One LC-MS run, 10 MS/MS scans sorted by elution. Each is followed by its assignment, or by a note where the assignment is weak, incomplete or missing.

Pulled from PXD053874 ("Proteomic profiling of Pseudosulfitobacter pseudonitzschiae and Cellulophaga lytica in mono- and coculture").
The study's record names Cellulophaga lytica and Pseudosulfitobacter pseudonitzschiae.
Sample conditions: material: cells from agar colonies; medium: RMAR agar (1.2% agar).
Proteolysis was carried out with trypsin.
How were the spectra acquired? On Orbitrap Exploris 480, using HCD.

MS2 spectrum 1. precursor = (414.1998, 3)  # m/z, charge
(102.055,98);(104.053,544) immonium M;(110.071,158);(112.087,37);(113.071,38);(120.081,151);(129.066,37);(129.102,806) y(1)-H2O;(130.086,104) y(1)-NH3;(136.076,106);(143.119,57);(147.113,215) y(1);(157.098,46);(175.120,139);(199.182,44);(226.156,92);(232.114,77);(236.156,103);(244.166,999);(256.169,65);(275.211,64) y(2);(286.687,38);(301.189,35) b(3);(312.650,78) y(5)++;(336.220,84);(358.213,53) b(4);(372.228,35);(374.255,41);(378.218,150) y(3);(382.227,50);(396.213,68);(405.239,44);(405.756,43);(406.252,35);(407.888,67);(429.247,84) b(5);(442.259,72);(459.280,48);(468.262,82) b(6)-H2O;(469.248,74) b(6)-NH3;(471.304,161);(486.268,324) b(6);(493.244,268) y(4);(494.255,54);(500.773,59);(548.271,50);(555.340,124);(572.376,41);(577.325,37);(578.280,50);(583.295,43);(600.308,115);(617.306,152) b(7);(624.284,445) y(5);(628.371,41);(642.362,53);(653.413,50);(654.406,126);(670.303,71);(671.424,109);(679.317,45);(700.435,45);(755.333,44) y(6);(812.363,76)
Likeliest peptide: KATGAGMMDCKK (probable)

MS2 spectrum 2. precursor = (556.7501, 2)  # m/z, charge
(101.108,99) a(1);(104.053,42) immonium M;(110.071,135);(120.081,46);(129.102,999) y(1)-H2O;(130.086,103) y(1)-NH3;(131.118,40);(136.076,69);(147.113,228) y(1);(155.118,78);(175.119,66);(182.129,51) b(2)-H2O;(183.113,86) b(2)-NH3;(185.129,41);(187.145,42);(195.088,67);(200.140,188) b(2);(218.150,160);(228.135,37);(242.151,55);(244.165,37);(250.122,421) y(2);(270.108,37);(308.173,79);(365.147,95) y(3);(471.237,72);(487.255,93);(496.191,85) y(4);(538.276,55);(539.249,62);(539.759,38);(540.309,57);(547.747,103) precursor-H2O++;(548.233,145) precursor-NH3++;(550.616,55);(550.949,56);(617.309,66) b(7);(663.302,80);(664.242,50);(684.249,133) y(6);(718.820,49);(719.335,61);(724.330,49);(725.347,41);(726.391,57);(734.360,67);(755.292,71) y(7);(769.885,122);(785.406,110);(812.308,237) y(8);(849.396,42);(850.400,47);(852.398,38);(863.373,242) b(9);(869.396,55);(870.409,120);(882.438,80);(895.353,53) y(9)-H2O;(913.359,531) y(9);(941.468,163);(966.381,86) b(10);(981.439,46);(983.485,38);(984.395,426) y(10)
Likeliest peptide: KATGAGMMDCK (probable)

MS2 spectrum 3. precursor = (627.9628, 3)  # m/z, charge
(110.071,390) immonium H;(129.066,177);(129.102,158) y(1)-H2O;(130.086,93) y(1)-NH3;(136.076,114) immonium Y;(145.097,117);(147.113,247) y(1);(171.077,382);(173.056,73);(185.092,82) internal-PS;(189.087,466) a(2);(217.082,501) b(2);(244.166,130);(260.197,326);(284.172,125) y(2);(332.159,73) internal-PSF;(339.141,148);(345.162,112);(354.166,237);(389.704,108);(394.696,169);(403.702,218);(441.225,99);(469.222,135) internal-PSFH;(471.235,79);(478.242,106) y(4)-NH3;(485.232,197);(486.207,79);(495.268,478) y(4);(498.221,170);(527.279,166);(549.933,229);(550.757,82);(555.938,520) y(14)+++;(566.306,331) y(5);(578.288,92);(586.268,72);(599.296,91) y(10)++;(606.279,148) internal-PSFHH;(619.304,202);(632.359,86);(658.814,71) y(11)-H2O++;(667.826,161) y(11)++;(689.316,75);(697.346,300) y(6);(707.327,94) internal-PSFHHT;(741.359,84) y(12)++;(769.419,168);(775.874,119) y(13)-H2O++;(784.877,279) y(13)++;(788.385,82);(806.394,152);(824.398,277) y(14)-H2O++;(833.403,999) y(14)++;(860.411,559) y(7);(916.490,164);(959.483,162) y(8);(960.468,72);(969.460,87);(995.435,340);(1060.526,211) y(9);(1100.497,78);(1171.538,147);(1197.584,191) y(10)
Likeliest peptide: TDPSFHHTVYMAPNHK (secure)
Formula: C84H120N24O24S
Error: +2.0 ppm
Intensity explained: 60%
Peptide ends: one end was not made by the enzyme

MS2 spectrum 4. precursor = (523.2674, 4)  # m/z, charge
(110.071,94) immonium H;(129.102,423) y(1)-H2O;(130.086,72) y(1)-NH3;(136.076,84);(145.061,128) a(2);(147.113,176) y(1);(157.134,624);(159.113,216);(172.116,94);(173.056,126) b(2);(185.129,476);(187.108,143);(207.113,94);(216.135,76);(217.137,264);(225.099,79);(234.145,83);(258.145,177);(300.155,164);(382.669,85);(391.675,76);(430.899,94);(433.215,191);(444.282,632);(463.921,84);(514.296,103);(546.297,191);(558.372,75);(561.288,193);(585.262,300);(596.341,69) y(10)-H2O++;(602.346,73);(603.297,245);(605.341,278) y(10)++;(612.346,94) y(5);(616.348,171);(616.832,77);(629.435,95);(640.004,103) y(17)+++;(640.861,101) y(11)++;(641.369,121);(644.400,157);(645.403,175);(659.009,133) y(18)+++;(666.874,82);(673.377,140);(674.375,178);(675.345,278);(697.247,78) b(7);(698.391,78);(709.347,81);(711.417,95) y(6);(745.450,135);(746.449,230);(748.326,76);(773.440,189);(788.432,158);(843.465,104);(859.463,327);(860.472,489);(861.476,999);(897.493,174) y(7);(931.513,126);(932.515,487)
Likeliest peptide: N(deam)GGSDHQIAPSKWVNIHTK (probable)
Formula: C91H140N28O29
Error: +3.1 ppm
Intensity explained: 18%

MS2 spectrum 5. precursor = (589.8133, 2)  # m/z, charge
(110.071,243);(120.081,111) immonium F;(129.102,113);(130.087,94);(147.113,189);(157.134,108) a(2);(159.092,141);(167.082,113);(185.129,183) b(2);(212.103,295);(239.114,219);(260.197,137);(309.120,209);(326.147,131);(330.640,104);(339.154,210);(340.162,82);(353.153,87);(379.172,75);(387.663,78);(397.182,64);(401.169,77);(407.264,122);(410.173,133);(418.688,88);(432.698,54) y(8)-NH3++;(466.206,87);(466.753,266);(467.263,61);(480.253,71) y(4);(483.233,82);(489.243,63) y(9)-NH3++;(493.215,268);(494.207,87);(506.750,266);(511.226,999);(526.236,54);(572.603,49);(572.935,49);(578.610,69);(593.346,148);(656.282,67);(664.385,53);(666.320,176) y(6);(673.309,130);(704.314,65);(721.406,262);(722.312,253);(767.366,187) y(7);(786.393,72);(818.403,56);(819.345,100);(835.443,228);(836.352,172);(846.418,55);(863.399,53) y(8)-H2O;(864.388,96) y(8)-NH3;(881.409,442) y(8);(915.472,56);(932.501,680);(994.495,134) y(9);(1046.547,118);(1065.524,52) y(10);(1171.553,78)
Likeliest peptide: LAINTGEFTGR (secure)
Formula: C51H83N15O17
Error: +2.5 ppm
Intensity explained: 18%
Peptide ends: one end was not made by the enzyme

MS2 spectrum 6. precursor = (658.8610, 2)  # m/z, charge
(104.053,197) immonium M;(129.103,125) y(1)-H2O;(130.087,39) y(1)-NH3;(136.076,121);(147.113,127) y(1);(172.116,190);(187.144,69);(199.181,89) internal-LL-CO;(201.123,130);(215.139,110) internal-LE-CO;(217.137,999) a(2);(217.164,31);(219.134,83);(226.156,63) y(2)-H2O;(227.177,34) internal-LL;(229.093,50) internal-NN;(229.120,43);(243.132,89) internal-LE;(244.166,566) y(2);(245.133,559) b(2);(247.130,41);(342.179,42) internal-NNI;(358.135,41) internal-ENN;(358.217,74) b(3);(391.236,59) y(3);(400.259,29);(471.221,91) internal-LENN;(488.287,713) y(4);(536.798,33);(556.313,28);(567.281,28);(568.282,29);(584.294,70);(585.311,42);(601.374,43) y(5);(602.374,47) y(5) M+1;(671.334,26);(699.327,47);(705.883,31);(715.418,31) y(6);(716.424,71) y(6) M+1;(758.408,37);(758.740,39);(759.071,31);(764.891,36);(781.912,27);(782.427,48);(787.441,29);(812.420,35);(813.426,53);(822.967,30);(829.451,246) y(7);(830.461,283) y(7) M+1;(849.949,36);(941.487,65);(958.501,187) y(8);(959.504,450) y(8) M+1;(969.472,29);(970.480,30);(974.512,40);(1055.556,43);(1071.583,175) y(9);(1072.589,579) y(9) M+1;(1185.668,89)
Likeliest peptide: MLLENNIPFPK isolated at M+1 (secure)
Formula: C61H98N14O16S
Intensity explained: 78%

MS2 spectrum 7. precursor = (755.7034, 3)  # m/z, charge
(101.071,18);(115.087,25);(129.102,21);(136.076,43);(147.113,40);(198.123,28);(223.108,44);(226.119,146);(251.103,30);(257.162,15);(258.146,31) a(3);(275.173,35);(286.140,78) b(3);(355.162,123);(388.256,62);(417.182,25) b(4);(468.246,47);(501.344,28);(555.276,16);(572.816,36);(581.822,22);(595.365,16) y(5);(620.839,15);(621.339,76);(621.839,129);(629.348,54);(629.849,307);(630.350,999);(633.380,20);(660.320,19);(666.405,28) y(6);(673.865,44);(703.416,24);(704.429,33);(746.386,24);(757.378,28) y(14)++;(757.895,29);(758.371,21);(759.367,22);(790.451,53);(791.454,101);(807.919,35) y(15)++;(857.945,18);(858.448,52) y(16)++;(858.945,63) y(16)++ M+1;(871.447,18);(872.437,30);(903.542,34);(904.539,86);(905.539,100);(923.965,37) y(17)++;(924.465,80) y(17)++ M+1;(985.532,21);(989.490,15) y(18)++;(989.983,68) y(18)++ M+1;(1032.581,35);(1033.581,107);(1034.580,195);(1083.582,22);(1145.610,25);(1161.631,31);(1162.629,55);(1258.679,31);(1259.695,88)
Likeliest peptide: DGLMMTTGMN(deam)KGDMIAHILGR isolated at M+2 (favoured)

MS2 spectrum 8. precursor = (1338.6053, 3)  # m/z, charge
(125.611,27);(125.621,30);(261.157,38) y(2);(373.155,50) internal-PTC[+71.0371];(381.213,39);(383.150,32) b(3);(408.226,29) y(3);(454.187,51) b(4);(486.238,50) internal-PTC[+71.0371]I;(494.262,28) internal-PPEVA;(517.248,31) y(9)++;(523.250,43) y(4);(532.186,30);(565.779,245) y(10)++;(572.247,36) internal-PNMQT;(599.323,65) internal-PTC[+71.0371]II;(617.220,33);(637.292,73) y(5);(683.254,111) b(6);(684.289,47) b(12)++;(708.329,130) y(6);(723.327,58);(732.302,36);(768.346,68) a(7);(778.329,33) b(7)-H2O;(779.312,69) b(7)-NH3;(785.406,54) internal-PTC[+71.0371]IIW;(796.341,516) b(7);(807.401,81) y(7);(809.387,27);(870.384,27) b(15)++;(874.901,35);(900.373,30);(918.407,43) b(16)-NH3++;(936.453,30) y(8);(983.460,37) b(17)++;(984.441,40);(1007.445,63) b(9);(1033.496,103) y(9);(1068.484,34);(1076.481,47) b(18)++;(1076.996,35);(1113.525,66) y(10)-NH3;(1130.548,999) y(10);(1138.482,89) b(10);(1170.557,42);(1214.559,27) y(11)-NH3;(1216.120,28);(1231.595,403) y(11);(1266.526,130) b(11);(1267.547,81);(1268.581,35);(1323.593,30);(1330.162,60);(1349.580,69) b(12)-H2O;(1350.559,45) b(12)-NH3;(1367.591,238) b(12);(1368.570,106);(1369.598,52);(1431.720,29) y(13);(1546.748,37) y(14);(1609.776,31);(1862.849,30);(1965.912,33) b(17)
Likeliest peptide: HNMANDLPNMQTPTC[+71.0371]IIWGEEDTVTPPEVANDFNK isolated at M+1 (probable)

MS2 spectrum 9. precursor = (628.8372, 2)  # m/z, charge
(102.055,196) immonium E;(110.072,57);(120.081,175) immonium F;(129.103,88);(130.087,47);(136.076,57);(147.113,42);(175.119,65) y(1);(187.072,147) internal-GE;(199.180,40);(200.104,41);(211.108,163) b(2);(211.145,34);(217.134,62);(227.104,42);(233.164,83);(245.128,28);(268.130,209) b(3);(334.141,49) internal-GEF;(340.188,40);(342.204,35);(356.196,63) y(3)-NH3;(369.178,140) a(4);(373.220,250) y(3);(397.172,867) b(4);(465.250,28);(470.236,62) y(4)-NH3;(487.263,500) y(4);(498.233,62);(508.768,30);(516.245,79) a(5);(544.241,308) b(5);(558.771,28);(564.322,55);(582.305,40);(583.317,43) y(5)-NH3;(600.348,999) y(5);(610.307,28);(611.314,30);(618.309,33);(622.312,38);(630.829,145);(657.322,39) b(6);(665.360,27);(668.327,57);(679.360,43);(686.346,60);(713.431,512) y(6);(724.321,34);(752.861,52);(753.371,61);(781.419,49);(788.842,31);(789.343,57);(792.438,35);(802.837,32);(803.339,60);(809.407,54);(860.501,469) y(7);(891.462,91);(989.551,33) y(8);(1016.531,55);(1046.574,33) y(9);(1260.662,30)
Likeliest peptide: IN(-nh3)GEFIINPTR (favoured)

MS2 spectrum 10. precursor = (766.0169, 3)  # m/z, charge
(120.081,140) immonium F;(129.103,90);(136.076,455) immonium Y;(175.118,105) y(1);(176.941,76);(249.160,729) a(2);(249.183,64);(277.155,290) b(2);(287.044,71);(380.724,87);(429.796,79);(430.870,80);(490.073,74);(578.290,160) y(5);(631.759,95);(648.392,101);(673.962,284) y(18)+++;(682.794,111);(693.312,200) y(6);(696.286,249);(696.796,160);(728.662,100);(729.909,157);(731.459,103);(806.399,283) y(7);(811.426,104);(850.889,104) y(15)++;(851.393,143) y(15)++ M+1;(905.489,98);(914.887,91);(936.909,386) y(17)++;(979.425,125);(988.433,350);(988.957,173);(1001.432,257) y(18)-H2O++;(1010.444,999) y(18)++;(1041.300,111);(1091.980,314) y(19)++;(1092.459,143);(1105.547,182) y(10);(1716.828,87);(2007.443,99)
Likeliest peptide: LYFGDDETLVAEVIDNTTSR and a calcium ion in place of two protons (+37.947 Da), position not fixed by the fragments (uncertain)